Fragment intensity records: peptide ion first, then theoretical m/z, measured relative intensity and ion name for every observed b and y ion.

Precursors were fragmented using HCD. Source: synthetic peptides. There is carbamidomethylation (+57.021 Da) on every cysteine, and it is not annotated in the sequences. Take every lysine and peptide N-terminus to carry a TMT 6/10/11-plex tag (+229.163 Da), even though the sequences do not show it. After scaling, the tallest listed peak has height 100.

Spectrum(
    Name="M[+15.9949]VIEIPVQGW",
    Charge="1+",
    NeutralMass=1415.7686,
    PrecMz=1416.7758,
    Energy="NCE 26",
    masses=np.array([377.21, 390.18, 476.27, 586.30, 589.36, 699.38, 718.40, 831.48, 928.54, 1027.61, 1155.66, 1212.69]),
    heights=np.array([2, 1, 4, 12, 8, 3, 32, 100, 2, 11, 13, 6]),
    ion=["b1", "y3", "b2", "y5", "b3", "y6", "b4", "b5", "b6", "b7", "b8", "b9"]
)

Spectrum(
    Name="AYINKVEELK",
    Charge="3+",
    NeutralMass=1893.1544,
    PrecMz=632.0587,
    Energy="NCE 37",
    masses=np.array([301.21, 376.28, 464.27, 489.36, 524.83, 574.37, 577.35, 602.39, 618.40, 638.89, 659.41, 691.40, 703.41, 715.95, 747.45, 759.95, 797.48, 846.51, 1276.77, 1317.81]),
    heights=np.array([76, 100, 69, 66, 59, 28, 38, 17, 41, 52, 41, 21, 69, 34, 76, 38, 55, 48, 10, 7]),
    ion=["b1", "y1", "b2", "y2", "b5++", "b6++", "b3", "y6++", "y3", "b7++", "y7++", "b4", "b8++", "y8++", "y4", "b9++", "y9++", "y5", "b7", "y7"]
)

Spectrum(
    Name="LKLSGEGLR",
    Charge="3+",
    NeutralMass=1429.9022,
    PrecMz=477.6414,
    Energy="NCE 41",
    masses=np.array([175.12, 288.20, 343.25, 345.22, 350.76, 407.30, 450.82, 474.27, 479.33, 531.29, 543.85, 544.83, 572.36, 618.32, 700.51, 731.40, 1088.66, 1143.71]),
    heights=np.array([100, 5, 23, 54, 24, 14, 19, 4, 34, 16, 66, 23, 67, 31, 3, 22, 2, 2]),
    ion=["y1", "y2", "b1", "y3", "b2++", "b3++", "b4++", "y4", "b5++", "y5", "b6++", "y8++", "b7++", "y6", "b2", "y7", "y8", "b7"]
)

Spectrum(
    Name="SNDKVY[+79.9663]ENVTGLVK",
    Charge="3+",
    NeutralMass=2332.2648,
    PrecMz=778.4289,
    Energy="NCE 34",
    masses=np.array([317.20, 376.28, 431.25, 452.27, 475.34, 501.80, 546.27, 588.43, 623.32, 645.45, 687.84, 744.86, 746.50, 794.39, 844.92, 845.57, 873.43, 894.51, 929.97, 952.02, 959.61, 979.51, 1009.04, 1331.68]),
    heights=np.array([10, 68, 6, 22, 47, 36, 65, 19, 28, 67, 40, 93, 100, 93, 16, 18, 19, 53, 25, 4, 15, 13, 4, 4]),
    ion=["b1", "y1", "b2", "b4++", "y2", "b5++", "b3", "y3", "b6++", "y4", "b7++", "b8++", "y5", "b9++", "b10++", "y6", "b11++", "y11++", "b12++", "y12++", "y7", "b13++", "y13++", "y9"]
)